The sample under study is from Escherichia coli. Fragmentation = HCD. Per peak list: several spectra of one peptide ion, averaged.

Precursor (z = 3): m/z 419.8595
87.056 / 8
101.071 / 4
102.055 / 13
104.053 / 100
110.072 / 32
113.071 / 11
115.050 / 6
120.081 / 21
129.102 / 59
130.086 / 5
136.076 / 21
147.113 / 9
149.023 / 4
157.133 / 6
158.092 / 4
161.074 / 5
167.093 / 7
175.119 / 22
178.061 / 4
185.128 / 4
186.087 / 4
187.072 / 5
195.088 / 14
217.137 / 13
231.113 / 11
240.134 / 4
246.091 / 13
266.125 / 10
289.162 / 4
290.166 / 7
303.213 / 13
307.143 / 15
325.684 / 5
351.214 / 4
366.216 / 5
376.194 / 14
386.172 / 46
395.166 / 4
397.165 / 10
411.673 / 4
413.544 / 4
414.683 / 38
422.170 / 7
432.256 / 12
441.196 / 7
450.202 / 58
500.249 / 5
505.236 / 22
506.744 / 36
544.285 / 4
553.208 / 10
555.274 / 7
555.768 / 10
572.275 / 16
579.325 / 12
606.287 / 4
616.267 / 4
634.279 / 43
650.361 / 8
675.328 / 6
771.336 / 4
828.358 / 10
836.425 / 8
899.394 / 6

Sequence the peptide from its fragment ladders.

Since the precursor at m/z 419.8595 has charge 3+, its neutral mass is 1256.557 Da.

Here is the y series, read from the C-terminus and starting from water plus a proton (19.018):
y1 175.119: +156.101 = R
y(n) 289.162: +114.043 = tentatively N, or G + G
y(n) 376.194: +87.032 = S
y(n) 505.236: +129.042 = E
y(n) 634.279: +129.043 = E
y(n) 771.336: +137.057 = H
y(n) 828.358: +57.022 = G
y(n) 899.394: +71.036 = A
Remainder from the last y ion to MH+: 358.17 = residues left unassigned

Here is the b series, read from the N-terminus and starting from a proton (1.007):
b(n) 115.050: +114.043 = tentatively N, or G + G
b(n) 246.091: +131.041 = M

Across the two ladders, b 246.091 to the complement of y 899.394: 113.09 = L/I

Partial sequence: (114.043 Da)MLAGHEES(114.043 Da)R. L = Leu or Ile.

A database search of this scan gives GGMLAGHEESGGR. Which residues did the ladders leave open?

Gap 114.043 -> GG (114.043)
Gap 114.043 -> GG (114.043)
Whole peptide: calculated 1256.557 Da, measured 1256.557.

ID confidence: 0.99
Marked peaks:
m/z 87.056: a_2
m/z 102.055: Imm-E
m/z 104.053: Imm-M
m/z 110.072: Imm-H
m/z 115.050: b_2
m/z 157.133: internal LA-28
m/z 158.092: y_1-17
m/z 167.093: internal GH-28
m/z 175.119: y_1
m/z 185.128: internal LA
m/z 195.088: internal GH
m/z 246.091: b_3
m/z 266.125: internal AGH
m/z 289.162: y_3
m/z 376.194: y_4
m/z 386.172: y_7^2+
m/z 395.166: internal AGHE
m/z 414.683: y_8^2+
m/z 441.196: y_9-18^2+
m/z 450.202: y_9^2+
m/z 505.236: y_5
m/z 506.744: y_10^2+
m/z 606.287: b_7-18
m/z 616.267: y_6-18
m/z 634.279: y_6
m/z 771.336: y_7
m/z 828.358: y_8
m/z 899.394: y_9